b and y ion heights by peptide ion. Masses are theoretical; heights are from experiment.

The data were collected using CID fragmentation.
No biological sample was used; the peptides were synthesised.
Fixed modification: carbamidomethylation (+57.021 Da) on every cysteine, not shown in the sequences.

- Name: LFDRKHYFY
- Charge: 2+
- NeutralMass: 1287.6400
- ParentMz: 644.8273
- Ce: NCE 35
(182.08 3) <y1+>;
(261.16 5) <b2+>;
(315.14 20) <y4++>;
(329.15 22) <y2+>;
(376.19 14) <b3+>;
(379.19 1) <y5++>;
(399.22 6) <b6++>;
(457.24 14) <y6++>;
(480.76 37) <b7++>;
(492.21 4) <y3+>;
(532.29 14) <b4+>;
(554.29 100) <b8++>;
(588.29 8) <y8++>;
(629.27 35) <y4+>;
(660.38 48) <b5+>;
(797.44 22) <b6+>;
(913.47 5) <y6+>;
(960.51 17) <b7+>;
(1028.49 3) <y7+>;
(1107.57 1) <b8+>;
(1175.56 1) <y8+>

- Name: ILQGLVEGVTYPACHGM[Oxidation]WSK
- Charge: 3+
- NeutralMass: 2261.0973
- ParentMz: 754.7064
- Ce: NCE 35
(227.18 3) <b2+>;
(234.14 1) <y2+>;
(284.13 1) <y4++>;
(355.23 7) <b3+>;
(381.17 3) <y6++>;
(412.26 3) <b4+>;
(420.22 1) <y3+>;
(461.19 1) <y7++>;
(496.71 4) <y8++>;
(525.34 8) <b5+>;
(545.23 15) <y9++>;
(567.26 1) <y4+>;
(624.28 12) <y5+>;
(624.41 12) <b6+>;
(626.77 10) <y10++>;
(677.29 20) <y11++>;
(726.82 11) <y12++>;
(761.34 1) <y6+>;
(810.47 5) <b8+>;
(819.86 47) <y14++>;
(819.92 47) <b15++>;
(848.43 2) <b16++>;
(869.39 79) <y15++>;
(909.54 5) <b9+>;
(921.37 3) <y7+>;
(925.93 12) <y16++>;
(954.44 100) <y17++>;
(992.41 1) <y8+>;
(1010.59 22) <b10+>;
(1018.47 84) <y18++>;
(1058.50 1) <b19++>;
(1075.01 7) <y19++>;
(1089.46 10) <y9+>;
(1173.65 1) <b11+>;
(1252.52 1) <y10+>;
(1341.74 1) <b13+>;
(1353.57 1) <y11+>;
(1509.66 1) <y13+>

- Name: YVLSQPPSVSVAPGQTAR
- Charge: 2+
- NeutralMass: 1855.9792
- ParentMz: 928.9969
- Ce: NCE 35
(263.14 1) <b2+>;
(347.20 2) <y3+>;
(376.22 5) <b3+>;
(463.26 2) <b4+>;
(475.26 2) <y4+>;
(493.27 1) <y10++>;
(532.28 1) <y5+>;
(585.32 3) <y12++>;
(591.31 16) <b5+>;
(629.34 29) <y6+>;
(633.84 33) <y13++>;
(688.37 4) <b6+>;
(700.37 16) <y7+>;
(741.39 4) <y15++>;
(785.42 2) <b7+>;
(797.93 11) <y16++>;
(799.44 7) <y8+>;
(847.47 3) <y17++>;
(872.45 7) <b8+>;
(886.47 25) <y9+>;
(971.52 6) <b9+>;
(985.54 5) <y10+>;
(1058.55 5) <b10+>;
(1072.57 3) <y11+>;
(1157.62 7) <b11+>;
(1169.63 8) <y12+>;
(1228.66 12) <b12+>;
(1266.68 100) <y13+>;
(1325.71 1) <b13+>;
(1382.73 1) <b14+>;
(1394.74 5) <y14+>;
(1481.77 1) <y15+>;
(1510.79 1) <b15+>;
(1594.85 1) <y16+>;
(1611.84 1) <b16+>;
(1682.87 3) <b17+>;
(1693.92 1) <y17+>

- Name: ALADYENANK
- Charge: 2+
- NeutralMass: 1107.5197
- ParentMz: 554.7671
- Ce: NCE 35
(185.13 20) <b2+>;
(256.17 9) <b3+>;
(261.16 5) <y2+>;
(332.19 4) <y3+>;
(369.67 1) <y6++>;
(371.19 10) <b4+>;
(427.19 1) <y7++>;
(446.24 11) <y4+>;
(462.71 16) <y8++>;
(519.25 8) <y9++>;
(534.26 12) <b5+>;
(575.28 20) <y5+>;
(663.30 9) <b6+>;
(738.34 24) <y6+>;
(777.34 3) <b7+>;
(848.38 5) <b8+>;
(853.37 36) <y7+>;
(924.41 100) <y8+>;
(962.42 4) <b9+>;
(1037.49 1) <y9+>

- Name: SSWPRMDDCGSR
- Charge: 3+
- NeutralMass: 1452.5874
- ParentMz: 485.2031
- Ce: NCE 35
(160.09 1) <y3++>;
(175.07 8) <b2+>;
(175.12 8) <y1+>;
(240.11 1) <y4++>;
(262.15 4) <y2+>;
(297.62 2) <y5++>;
(319.17 3) <y3+>;
(355.13 2) <y6++>;
(361.15 6) <b3+>;
(373.18 1) <b6++>;
(420.65 3) <y7++>;
(430.69 2) <b7++>;
(458.20 5) <b4+>;
(479.20 52) <y4+>;
(488.20 1) <b8++>;
(498.70 4) <y8++>;
(547.23 89) <y9++>;
(568.22 2) <b9++>;
(594.23 4) <y5+>;
(596.73 11) <b10++>;
(614.30 5) <b5+>;
(640.25 100) <b11++>;
(640.27 100) <y10++>;
(683.78 6) <y11++>;
(709.26 2) <y6+>;
(745.35 1) <b6+>;
(840.30 2) <y7+>;
(860.37 1) <b7+>;
(975.40 1) <b8+>

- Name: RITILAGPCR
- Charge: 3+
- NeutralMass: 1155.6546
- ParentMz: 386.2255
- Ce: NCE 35
(168.08 1) <y2++>;
(175.12 1) <y1+>;
(186.12 1) <b3++>;
(216.60 19) <y3++>;
(245.12 38) <y4++>;
(270.19 1) <b2+>;
(280.63 60) <y5++>;
(299.21 35) <b5++>;
(334.73 62) <b6++>;
(335.15 24) <y2+>;
(337.18 15) <y6++>;
(363.24 100) <b7++>;
(371.24 2) <b3+>;
(393.72 1) <y7++>;
(411.76 1) <b8++>;
(432.20 64) <y3+>;
(444.24 1) <y8++>;
(484.32 43) <b4+>;
(489.22 61) <y4+>;
(491.78 2) <b9++>;
(500.78 1) <y9++>;
(560.26 44) <y5+>;
(597.41 49) <b5+>;
(668.45 14) <b6+>;
(673.35 1) <y6+>;
(725.47 5) <b7+>;
(786.43 1) <y7+>

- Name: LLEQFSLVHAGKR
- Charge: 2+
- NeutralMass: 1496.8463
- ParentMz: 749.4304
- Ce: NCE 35
(227.18 4) <b2+>;
(303.21 2) <y2+>;
(334.20 1) <y6++>;
(356.22 4) <b3+>;
(360.24 14) <y3+>;
(390.75 1) <y7++>;
(431.27 32) <y4+>;
(434.26 2) <y8++>;
(484.28 6) <b4+>;
(507.80 9) <y9++>;
(534.30 1) <b9++>;
(568.33 100) <y5+>;
(571.83 33) <y10++>;
(598.33 2) <b11++>;
(631.34 11) <b5+>;
(636.35 92) <y11++>;
(662.37 1) <b12++>;
(667.40 62) <y6+>;
(692.89 39) <y12++>;
(718.38 10) <b6+>;
(780.48 36) <y7+>;
(831.46 6) <b7+>;
(867.52 97) <y8+>;
(930.53 8) <b8+>;
(1014.58 59) <y9+>;
(1067.59 23) <b9+>;
(1138.63 18) <b10+>;
(1142.64 18) <y10+>;
(1195.65 3) <b11+>;
(1271.69 15) <y11+>;
(1323.74 21) <b12+>;
(1384.77 1) <y12+>